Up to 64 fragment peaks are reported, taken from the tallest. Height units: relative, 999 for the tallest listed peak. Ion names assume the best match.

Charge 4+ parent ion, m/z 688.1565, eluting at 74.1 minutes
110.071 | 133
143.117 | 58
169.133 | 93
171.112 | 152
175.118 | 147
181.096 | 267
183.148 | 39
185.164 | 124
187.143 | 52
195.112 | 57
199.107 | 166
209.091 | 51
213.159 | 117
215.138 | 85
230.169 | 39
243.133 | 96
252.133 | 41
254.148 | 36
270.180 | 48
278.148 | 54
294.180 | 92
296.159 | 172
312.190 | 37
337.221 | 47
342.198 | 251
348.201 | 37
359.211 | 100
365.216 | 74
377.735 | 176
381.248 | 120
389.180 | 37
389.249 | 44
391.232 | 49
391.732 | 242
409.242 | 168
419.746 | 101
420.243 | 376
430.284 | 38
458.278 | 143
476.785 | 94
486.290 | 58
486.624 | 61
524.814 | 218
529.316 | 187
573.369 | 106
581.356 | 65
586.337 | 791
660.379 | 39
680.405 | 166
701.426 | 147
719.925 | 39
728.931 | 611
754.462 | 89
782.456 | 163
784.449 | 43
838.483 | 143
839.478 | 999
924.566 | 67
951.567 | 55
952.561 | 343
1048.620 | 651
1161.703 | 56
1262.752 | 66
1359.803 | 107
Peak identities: {"y1 +R": 175.12, "y3 +TL": 389.25, "y5 +AL": 573.37, "y6 +Q": 701.43, "y7 +H": 838.48, "y7^2": 419.75, "y8 +L": 951.57, "y9 +P": 1048.62, "y9^2": 524.81, "y10 +L": 1161.70, "y10^2": 581.36, "y11 +T": 1262.75, "y12 +P": 1359.80, "y12^2": 680.41, "y13^2 +P": 728.93, "y13^3": 486.29, "b1 +(tmt)-E": 359.21, "b2 +V": 458.28, "b3 +A": 529.32, "b4 +G": 586.34, "b6 +PV": 782.46, "b7 +G": 839.48, "b8 +L": 952.56, "y13-H2O^2": 719.93, "y14-H2O^2": 784.45, "a2": 430.28, "a6": 754.46, "a8": 924.57, "VA-CO internal": 143.12, "VA internal": 171.11, "PT-H2O internal": 181.10, "LV-CO internal": 185.16, "TL-CO internal": 187.14, "PP internal": 195.11, "PT internal": 199.11, "LV internal": 213.16, "TL internal": 215.14, "LE internal": 243.13, "GPV internal": 254.15, "VGL internal": 270.18, "PPT-H2O internal": 278.15, "PTL-H2O internal": 294.18, "PPT internal": 296.16, "PTL internal": 312.19, "VLE internal": 342.20, "PLH internal": 348.20, "PPTL internal": 409.24, "PLHQAL internal": 660.38, "imm(H)": 110.07, "whole tag": 230.17, "y13^3 iso1": 486.62}
Candidate peptides: {"(tmt)-EVAGPVGLVLEPPTLPLHQALTLR": "firm, 99%"}
Elemental formula: C124[13C]4H214N31[15N]O34
Precursor error: -4.9 ppm
Intensity explained: 85%
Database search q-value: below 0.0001
Organism: Mus musculus
Precursor neutral mass: 2748.597 Da
Residues whose order the peaks leave open: P5-V6, V9-E11, A20-L21, T22-L23

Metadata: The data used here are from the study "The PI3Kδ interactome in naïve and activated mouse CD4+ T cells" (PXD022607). The sample was sourced from Mus musculus. Experimental condition: material: CD4+ T cell blasts; extract: streptavidin affinity purification; mixed: p110δ-AviTag vs control pull-down, unstimulated vs TCR-stimulated. For digestion, trypsin was used. The instrument in this experiment was Q Exactive Plus; ions were fragmented by HCD.